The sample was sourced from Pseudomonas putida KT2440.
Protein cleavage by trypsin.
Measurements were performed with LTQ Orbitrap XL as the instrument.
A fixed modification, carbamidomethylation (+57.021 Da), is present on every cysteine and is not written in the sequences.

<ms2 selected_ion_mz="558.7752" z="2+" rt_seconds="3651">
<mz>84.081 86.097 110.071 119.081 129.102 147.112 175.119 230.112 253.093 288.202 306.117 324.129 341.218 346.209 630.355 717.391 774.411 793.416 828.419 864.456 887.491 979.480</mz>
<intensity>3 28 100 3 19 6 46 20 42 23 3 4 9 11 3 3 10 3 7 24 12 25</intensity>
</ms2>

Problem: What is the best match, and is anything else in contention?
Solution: HDAYAAVVDR (confidence 99%)

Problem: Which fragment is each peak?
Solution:
- 175.119: y1 +R
- 630.355: y6
- 793.416: y7 +Y
- 864.456: y8 +A
- 979.480: y9 +D
- 253.093: b2 +HD
- 324.129: b3 +A
- 306.117: b3-H2O
- 341.218: int(AAVV)
- 110.071: H immonium

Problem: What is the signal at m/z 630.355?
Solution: For m/z 630.355, the assignment is y6: the last 6 residues (AAVVDR), charge 1+.